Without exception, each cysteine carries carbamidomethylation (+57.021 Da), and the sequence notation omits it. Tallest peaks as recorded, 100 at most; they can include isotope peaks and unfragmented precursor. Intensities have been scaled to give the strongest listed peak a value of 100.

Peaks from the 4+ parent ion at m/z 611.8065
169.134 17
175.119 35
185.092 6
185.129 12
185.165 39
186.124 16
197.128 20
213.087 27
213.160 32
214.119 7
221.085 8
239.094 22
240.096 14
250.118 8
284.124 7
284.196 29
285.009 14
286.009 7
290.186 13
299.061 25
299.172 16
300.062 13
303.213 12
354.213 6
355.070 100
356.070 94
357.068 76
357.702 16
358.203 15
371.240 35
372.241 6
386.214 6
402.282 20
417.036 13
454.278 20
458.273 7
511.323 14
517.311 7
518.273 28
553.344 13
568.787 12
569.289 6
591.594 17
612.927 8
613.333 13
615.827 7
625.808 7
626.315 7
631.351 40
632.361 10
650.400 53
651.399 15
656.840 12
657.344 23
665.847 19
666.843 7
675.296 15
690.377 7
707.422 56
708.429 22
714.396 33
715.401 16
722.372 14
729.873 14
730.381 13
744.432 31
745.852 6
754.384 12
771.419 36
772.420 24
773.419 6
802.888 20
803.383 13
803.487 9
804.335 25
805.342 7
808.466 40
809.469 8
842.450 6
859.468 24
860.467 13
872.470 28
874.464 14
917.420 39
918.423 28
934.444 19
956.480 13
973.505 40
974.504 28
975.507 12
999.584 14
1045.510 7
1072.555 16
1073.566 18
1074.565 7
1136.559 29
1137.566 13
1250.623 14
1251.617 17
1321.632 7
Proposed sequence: VIAINVDDPDAANYNDINDVKR
How sure: near certain, 99%
PTMs: none
Molecular formula: C104H166N30O38
Error: -0.4 ppm
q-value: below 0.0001
Species: Homo sapiens
Matched peaks: 175.119 y1 | 185.165 a2 | 213.160 b2 | 284.124 int. PDA | 284.196 b3 | 299.172 int. AIN | 303.213 y2 | 402.282 y3 | 511.323 b5 | 517.311 y4 | 568.787 y9 2+ | 569.289 y9 2+ isotope | 625.808 y10 2+ | 626.315 y10 2+ isotope | 631.351 y5 | 744.432 y6 | 745.852 y13-NH3 2+ | 802.888 y14 2+ | 803.383 y14 2+ isotope | 859.468 y7 | 860.467 y7 isotope | 956.480 y8-NH3 | 973.505 y8 | 974.504 y8 isotope | 975.507 y8 2nd isotope | 1136.559 y9 | 1137.566 y9 isotope | 1250.623 y10 | 1251.617 y10 isotope | 1321.632 y11

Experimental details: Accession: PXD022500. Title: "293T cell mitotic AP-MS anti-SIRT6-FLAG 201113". In terms of species, the sample is from Homo sapiens. Conditions of this sample: strain: HEK293T; material: cells; treatment: paclitaxel (mitotic arrest); time: mitosis; medium: DMEM with 10% fetal bovine serum; extract: anti-FLAG immunoprecipitation, in-gel digest. Enzyme used for proteolysis: trypsin. Acquisition details: instrument Q Exactive HF, fragmentation HCD.